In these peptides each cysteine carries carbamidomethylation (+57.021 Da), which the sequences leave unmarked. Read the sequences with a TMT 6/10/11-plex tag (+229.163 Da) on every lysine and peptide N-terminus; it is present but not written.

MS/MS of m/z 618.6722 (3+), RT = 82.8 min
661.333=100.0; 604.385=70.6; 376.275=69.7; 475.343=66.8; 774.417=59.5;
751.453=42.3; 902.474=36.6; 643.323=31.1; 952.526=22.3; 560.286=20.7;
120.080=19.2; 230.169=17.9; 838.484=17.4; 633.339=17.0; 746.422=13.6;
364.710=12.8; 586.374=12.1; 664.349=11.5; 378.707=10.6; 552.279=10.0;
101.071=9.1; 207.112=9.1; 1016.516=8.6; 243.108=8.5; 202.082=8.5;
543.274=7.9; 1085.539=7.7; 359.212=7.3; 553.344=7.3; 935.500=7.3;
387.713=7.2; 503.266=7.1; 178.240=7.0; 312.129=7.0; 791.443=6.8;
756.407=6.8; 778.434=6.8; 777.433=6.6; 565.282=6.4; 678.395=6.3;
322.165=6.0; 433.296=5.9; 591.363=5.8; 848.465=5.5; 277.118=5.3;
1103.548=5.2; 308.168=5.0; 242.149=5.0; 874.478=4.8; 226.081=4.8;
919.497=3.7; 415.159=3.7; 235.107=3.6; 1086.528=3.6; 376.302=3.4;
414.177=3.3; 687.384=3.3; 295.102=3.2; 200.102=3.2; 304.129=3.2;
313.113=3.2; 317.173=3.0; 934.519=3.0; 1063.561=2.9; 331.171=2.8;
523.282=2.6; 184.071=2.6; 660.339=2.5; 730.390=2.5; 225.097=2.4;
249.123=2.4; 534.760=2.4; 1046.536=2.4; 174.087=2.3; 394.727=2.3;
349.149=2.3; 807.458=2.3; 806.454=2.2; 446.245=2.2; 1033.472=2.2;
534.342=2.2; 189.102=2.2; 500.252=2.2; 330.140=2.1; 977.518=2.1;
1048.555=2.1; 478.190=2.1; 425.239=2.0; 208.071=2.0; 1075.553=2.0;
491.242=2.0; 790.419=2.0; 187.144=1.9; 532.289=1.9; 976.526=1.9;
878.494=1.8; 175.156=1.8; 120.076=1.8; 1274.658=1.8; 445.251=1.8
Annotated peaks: {"376.275": "y(1) +K", "475.343": "y(2) +V", "604.385": "y(3) +E", "751.453": "y(4) +F", "838.484": "y(5) +S", "952.526": "y(6) +N", "359.212": "b(1) +E", "446.245": "b(2) +S", "503.266": "b(3) +G", "560.286": "b(4) +G", "661.333": "b(5) +T", "774.417": "b(6) +L", "902.474": "b(7) +Q", "1016.516": "b(8) +N", "1103.548": "b(9) +S", "586.374": "y(3)-18", "934.519": "y(6)-18", "935.500": "y(6)-17", "1063.561": "y(7)-17", "643.323": "b(5)-18", "756.407": "b(6)-18", "1085.539": "b(9)-18", "1086.528": "b(9)-17", "532.289": "a(4)", "633.339": "a(5)", "746.422": "a(6)", "874.478": "a(7)", "1075.553": "a(9)", "174.087": "internal NS-28", "184.071": "internal NS-18", "202.082": "internal NS", "207.112": "internal SF-28", "235.107": "internal SF", "242.149": "internal LQ", "243.108": "internal QN", "249.123": "internal FE-28", "277.118": "internal FE", "312.129": "internal QNS-18", "330.140": "internal QNS", "349.149": "internal NSF", "478.190": "internal NSFE", "101.071": "imm Q", "120.080": "imm F", "230.169": "whole tag"}
Candidates, best first:
1) ESGGTLQNSFEVK [99%]
Modifications: only the fixed ones
Elemental formula: C75[13C]8H134N18[15N]2O27
Theoretical neutral mass: 1852.9936 Da
Precursor mass error: +0.6 ppm
Intensity explained: 77%
Protein: Pregnancy zone protein-like (PZP, A0ABI7YCX2)
Neutral mass: 1852.995 Da

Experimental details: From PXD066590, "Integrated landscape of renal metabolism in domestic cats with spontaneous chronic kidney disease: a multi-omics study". The sample was taken from Felis catus. Proteolysis was carried out with trypsin. Data acquired on Orbitrap Fusion Lumos.